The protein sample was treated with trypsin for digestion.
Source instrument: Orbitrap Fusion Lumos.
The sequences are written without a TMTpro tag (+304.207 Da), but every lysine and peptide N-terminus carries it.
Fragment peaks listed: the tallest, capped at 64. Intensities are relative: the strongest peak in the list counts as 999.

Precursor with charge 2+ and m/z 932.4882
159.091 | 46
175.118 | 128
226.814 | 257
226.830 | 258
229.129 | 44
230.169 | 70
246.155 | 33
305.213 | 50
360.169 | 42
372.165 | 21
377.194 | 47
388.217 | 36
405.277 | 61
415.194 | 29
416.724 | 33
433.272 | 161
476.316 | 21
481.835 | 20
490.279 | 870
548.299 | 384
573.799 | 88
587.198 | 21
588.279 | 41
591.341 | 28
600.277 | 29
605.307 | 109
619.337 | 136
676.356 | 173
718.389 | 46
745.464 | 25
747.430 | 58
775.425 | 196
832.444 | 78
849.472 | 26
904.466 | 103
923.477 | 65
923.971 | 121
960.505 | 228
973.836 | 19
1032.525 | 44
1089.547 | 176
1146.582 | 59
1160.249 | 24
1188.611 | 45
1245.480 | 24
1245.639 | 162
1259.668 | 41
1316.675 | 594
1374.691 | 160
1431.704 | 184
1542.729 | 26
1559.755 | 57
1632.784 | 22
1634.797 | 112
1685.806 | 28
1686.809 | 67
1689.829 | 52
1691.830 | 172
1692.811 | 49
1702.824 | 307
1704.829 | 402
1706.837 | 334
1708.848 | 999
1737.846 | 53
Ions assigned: y1 +R at 175.12 | y2 +A at 246.16 | y3 +M at 377.19 | y4 +L at 490.28 | y5 +D at 605.31 | y6 +I at 718.39 | y7 +W at 904.47 | y8 +Q at 1032.53 | y9 +G at 1089.55 | y10 +V at 1188.61 | y11 +G at 1245.64 | y12 +A at 1316.68 | y13 +D at 1431.70 | b1 +Q at 433.27 | b2 +D at 548.30 | b3 +A at 619.34 | b4 +G at 676.36 | b5 +V at 775.43 | b6 +G at 832.44 | b7 +Q at 960.51 | b8 +W at 1146.58 | b9 +I at 1259.67 | b10 +D at 1374.69 | y2-NH3 at 229.13 | y3-NH3 at 360.17 | y5-NH3 at 588.28 | a1 at 405.28 | a3 at 591.34 | a5 at 747.43 | precursor-H2O(2+) at 923.48 | precursor-NH3(2+) at 923.97 | internal-GQW at 372.17 | internal-WID at 415.19 | imm W at 159.09 | whole tag at 305.21
Top hit: QDAGVGQWIDLMAR
Conf.: almost certain, 99%
Chemical formula: C75[13C]7H131N21[15N]2O24S
Calculated monoisotopic mass: 1862.9634 Da
Mass error: -0.8 ppm
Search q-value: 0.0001
Precursor neutral mass: 1862.962 Da